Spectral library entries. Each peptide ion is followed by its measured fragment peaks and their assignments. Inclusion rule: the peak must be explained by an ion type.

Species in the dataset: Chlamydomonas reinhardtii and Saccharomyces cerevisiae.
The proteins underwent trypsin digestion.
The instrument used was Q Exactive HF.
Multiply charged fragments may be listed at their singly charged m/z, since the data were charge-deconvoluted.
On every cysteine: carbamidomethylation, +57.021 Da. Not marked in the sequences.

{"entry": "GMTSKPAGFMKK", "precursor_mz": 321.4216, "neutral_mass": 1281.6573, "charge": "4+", "peak_list": [[104.0531, 14, "M immonium"], [120.0810, 24, "F immonium"], [129.1024, 100, "y1-H2O"], [130.0866, 9, "y1-NH3"], [147.1129, 16, "y1"], [161.0745, 27, "a2"], [189.0694, 5, "b2"], [226.1190, 5, "internal PAG"], [275.2076, 9, "y2"], [373.1869, 8, "internal PAGF"], [406.2480, 10, "y3"], [504.2261, 4, "internal PAGFM"], [610.3378, 13, "y5"], [681.3706, 9, "y6"], [778.4275, 56, "y7"]]}
Probability: 0.99